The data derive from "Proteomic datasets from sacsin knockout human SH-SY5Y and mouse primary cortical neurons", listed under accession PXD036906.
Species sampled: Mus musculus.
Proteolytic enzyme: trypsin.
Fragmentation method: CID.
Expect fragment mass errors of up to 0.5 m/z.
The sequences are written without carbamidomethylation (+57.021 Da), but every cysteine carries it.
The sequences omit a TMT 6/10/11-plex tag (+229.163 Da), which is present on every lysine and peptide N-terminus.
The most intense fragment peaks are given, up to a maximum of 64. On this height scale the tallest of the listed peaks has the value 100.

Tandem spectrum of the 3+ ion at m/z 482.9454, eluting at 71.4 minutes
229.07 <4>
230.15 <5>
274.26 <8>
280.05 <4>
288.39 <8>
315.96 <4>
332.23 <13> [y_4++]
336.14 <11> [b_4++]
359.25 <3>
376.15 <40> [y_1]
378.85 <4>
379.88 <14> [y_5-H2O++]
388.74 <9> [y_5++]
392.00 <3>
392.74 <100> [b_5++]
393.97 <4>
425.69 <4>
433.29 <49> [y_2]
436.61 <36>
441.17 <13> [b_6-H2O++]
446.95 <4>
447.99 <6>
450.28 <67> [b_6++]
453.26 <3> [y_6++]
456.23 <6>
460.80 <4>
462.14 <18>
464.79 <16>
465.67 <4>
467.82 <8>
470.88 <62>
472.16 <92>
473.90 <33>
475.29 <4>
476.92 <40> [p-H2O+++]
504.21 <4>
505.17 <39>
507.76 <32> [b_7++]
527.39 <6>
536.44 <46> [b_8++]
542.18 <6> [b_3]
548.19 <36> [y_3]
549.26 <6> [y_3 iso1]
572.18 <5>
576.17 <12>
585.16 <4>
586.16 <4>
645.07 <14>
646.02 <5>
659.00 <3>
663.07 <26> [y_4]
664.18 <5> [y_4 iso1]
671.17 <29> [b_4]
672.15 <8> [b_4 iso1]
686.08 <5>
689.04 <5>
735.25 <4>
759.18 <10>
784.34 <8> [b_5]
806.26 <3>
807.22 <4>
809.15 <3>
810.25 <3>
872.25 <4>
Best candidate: LAQELDDGK 99%
PTMs: only the fixed ones
Elemental formula: C57[13C]8H109N13[15N]2O21
Precursor mass error: +0.8 ppm
Intensity explained: 54%
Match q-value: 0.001
Organism: Mus musculus
Residues whose order the peaks leave open: L1-Q3